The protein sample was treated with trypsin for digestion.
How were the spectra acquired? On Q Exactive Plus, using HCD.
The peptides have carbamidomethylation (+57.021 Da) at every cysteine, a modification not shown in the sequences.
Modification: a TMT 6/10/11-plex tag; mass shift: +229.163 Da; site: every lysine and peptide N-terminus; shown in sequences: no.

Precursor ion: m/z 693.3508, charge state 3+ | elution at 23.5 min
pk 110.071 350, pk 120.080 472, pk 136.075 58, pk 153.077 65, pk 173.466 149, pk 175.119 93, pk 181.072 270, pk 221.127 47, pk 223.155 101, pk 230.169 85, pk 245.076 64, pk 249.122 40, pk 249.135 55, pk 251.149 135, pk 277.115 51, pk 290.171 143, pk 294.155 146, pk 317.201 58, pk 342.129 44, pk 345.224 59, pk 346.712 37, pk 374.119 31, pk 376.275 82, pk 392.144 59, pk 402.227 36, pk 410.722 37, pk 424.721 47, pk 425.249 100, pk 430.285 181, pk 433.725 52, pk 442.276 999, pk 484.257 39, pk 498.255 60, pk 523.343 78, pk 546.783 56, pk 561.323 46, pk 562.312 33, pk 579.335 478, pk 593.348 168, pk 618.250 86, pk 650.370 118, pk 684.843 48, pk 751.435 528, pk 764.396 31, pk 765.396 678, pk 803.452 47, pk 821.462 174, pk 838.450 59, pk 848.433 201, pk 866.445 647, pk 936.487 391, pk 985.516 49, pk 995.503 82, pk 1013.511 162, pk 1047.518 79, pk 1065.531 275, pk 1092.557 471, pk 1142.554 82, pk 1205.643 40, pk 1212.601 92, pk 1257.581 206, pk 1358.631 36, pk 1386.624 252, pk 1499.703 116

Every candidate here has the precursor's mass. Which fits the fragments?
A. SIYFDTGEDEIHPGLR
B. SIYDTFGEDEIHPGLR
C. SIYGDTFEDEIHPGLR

Option C: SIYGDTFEDEIHPGLR. Matching the b and y ions to the spectrum gives 17 for A, 17 for B and 21 for C.

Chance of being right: 99%
Explained peaks:
  110.07 immonium H
  120.08 immonium F
  136.08 immonium Y
  175.12 y1
  221.13 TF-CO internal
  223.16 IH-CO internal
  230.17 intact tag
  245.08 ED internal
  249.12 TF internal
  251.15 IH internal
  290.17 y5^2+
  317.20 b1
  345.22 y3
  346.71 y6^2+
  374.12 EDE internal
  392.14 FED internal
  402.23 y7-H2O^2+
  425.25 y4-NH3
  430.29 b2
  442.28 y4
  562.31 y5-NH3
  579.34 y5
  593.35 b3
  650.37 b4
  765.40 b5
  803.45 y7-H2O
  821.46 y7
  838.45 a6
  848.43 b6-H2O
  866.45 b6
  936.49 y8
  985.52 a7
  995.50 b7-H2O
  1013.51 b7
  1047.52 y9-H2O
  1065.53 y9
  1142.55 b8
  1212.60 y10
  1257.58 b9
  1358.63 a10
  1386.62 b10
  1499.70 b11